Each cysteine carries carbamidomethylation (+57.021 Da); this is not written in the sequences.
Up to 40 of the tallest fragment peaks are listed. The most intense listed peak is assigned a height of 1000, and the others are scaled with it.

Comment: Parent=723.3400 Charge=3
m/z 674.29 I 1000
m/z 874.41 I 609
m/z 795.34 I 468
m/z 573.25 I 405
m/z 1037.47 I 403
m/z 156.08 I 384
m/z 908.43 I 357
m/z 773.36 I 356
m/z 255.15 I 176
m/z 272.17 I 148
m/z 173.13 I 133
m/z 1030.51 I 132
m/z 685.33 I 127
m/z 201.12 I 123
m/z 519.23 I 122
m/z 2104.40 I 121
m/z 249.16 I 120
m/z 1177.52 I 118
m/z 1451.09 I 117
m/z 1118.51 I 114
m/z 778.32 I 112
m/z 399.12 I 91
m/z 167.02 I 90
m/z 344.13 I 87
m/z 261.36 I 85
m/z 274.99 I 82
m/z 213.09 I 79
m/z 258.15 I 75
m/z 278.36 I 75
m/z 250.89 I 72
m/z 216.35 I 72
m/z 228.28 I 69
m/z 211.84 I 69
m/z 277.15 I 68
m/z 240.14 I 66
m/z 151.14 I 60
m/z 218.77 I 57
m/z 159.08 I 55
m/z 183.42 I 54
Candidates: {"GSNAHEQALETGVTVTGCTVH": 0.99}
PTMs: only the fixed ones
Precursor mass error: +0.8 ppm
Matched intensity: 73%
Residues whose order the peaks leave open: G1-A8, G12-V13, G17-T19
Peak labels:
m/z 674.29 I 1000 = y6
m/z 874.41 I 609 = y8
m/z 795.34 I 468 = b8
m/z 573.25 I 405 = y5
m/z 1037.47 I 403 = b10
m/z 156.08 I 384 = y1
m/z 908.43 I 357 = b9
m/z 773.36 I 356 = y7
m/z 255.15 I 176 = y2
m/z 272.17 I 148 = ?
m/z 173.13 I 133 = int. VT-CO
m/z 1030.51 I 132 = y10
m/z 685.33 I 127 = ?
m/z 201.12 I 123 = int. VT
m/z 519.23 I 122 = b10 2+
m/z 2104.40 I 121 = ?
m/z 249.16 I 120 = ?
m/z 1177.52 I 118 = b12-H2O
m/z 1451.09 I 117 = ?
m/z 1118.51 I 114 = ?
m/z 778.32 I 112 = b8-NH3
m/z 399.12 I 91 = ?
m/z 167.02 I 90 = ?
m/z 344.13 I 87 = ?
m/z 261.36 I 85 = ?
m/z 274.99 I 82 = ?
m/z 213.09 I 79 = ?
m/z 258.15 I 75 = int. TGV
m/z 278.36 I 75 = ?
m/z 250.89 I 72 = ?
m/z 216.35 I 72 = ?
m/z 228.28 I 69 = ?
m/z 211.84 I 69 = ?
m/z 277.15 I 68 = ?
m/z 240.14 I 66 = int. TGV-H2O
m/z 151.14 I 60 = ?
m/z 218.77 I 57 = ?
m/z 159.08 I 55 = int. TG
m/z 183.42 I 54 = ?

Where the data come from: Species sampled: Homo sapiens. The sample: material: cultured cells; fraction: HILIC fraction 14. For these spectra the fragmentation method was HCD.